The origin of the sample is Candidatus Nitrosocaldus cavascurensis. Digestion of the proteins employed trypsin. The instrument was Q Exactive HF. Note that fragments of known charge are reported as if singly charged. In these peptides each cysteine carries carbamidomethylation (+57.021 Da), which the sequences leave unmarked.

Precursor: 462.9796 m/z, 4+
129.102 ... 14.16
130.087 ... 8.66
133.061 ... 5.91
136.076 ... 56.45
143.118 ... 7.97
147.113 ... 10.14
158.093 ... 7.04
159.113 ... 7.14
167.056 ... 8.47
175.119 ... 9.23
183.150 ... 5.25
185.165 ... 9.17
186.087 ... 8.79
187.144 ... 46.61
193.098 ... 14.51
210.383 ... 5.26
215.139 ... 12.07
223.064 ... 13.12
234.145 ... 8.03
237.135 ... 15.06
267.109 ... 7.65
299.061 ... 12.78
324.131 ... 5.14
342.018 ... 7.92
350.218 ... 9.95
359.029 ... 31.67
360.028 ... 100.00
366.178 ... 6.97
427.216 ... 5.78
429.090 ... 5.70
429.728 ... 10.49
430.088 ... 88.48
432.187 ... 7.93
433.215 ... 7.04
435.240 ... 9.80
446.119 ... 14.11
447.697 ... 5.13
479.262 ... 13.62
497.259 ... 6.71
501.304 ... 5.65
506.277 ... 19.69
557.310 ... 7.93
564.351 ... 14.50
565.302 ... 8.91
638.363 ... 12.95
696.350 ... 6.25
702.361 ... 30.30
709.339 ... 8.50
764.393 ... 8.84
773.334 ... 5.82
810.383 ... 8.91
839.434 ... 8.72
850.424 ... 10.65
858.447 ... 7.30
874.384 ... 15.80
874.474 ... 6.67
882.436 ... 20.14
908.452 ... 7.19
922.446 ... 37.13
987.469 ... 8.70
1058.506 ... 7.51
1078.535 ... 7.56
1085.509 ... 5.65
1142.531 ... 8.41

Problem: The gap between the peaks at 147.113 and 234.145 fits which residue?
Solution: A residue mass of 87.032, that of serine (S), matches the observed gap of 87.032.

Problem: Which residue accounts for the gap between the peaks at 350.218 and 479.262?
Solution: The difference is 129.044, which corresponds to glutamate (E), residue mass 129.043.

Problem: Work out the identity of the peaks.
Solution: 147.113 [y1 +K]; 234.145 [y2 +S]; 565.302 [y5 +AM(ox)L]; 702.361 [y6 +H]; 433.215 [y7++ +Y]; 922.446 [y8 +G]; 1085.509 [y9 +Y]; 1142.531 [y10 +G]; 350.218 [b3 +LVH]; 479.262 [b4 +E]; 764.393 [b7 +LDG]; 129.102 [y1-H2O]; 130.087 [y1-NH3]; 501.304 [y5-CH4SO]; 638.363 [y6-CH4SO]; 858.447 [y8-CH4SO]; 1078.535 [y10-CH4SO]; 185.165 [a2]; 366.178 [int(VHE)]; 136.076 [Y immonium]

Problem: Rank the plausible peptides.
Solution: LVHELDGYGYHAM(ox)LSK
Reliability: secure, 99%

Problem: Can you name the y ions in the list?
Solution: y1, y2, y5, y6, y7, y8, y9 and y10.